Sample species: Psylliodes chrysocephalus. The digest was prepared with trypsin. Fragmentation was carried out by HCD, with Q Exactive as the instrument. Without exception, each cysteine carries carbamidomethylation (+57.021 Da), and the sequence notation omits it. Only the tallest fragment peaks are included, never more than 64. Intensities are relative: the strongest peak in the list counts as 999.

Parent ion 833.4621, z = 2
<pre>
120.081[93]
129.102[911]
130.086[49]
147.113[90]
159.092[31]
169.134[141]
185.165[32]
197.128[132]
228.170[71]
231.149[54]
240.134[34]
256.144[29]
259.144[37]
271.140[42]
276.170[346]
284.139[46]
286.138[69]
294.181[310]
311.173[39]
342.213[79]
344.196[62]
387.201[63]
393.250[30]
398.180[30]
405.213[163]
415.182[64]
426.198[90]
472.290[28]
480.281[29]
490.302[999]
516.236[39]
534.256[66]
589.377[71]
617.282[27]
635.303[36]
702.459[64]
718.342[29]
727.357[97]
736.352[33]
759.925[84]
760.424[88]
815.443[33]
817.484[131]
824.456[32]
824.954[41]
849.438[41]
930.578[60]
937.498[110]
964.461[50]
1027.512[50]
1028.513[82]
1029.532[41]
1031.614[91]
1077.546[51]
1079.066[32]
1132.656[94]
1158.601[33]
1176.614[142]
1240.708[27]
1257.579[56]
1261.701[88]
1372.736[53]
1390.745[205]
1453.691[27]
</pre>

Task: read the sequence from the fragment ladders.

In neutral form, the 2+ precursor at m/z 833.4621 has a mass of 1664.910 Da.

y series | from C-terminus | start H2O + H+ (19.018):
y1 147.113: +128.095 = K
y2 294.181: +147.068 = F
y3 393.250: +99.069 = V
y4 490.302: +97.052 = P
y5 589.377: +99.075 = V
y6 702.459: +113.082 = L/I
y7 817.484: +115.025 = D
y9 1031.614: +214.130 = maybe L/I + T; order not shown
y10 1132.656: +101.042 = T
y11 1261.701: +129.045 = E
y12 1390.745: +129.044 = E
What is left from the last y ion to MH+: 275.17 = maybe F + K; order not shown

b series (read from the N-terminus; start 1.007, a proton):
b2 276.170: +275.163 = maybe F + K; order not shown
b3 405.213: +129.043 = E
b4 534.256: +129.043 = E
b5 635.303: +101.047 = T
b6 736.352: +101.049 = T
b7 849.438: +113.086 = L/I
b8 964.461: +115.023 = D
b9 1077.546: +113.085 = L/I
b10 1176.614: +99.068 = V
b12 1372.736: +196.122 = maybe P + V; order not shown
Last b ion to MH+ minus water: 275.17 = maybe F + K; order not shown

Result: (275.163 Da)EETTLDLVPVFK, incomplete where a mass is shown. Read L as L or I.

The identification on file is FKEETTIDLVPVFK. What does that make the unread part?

275.163: FK, 275.163 by calculation
Whole peptide: calculated 1664.903 Da, measured 1664.910.

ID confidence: 99%
Assignments: 120.081 (imm F), 129.102 (y1-H2O), 130.086 (y1-NH3), 147.113 (y1), 169.134 (internal VP-CO), 197.128 (internal VP), 259.144 (b2-NH3), 276.170 (b2), 294.181 (y2), 344.196 (internal PVF), 387.201 (b3-H2O), 393.250 (y3), 405.213 (b3), 472.290 (y4-H2O), 490.302 (y4), 534.256 (b4), 589.377 (y5), 635.303 (b5), 702.459 (y6), 718.342 (b6-H2O), 736.352 (b6), 759.925 (y13^2), 760.424 (y13^2 iso1), 817.484 (y7), 824.456 (precursor-H2O^2), 824.954 (precursor-H2O^2 iso1), 849.438 (b7), 964.461 (b8), 1031.614 (y9), 1077.546 (b9), 1132.656 (y10), 1158.601 (b10-H2O), 1176.614 (b10), 1261.701 (y11), 1372.736 (b12), 1390.745 (y12)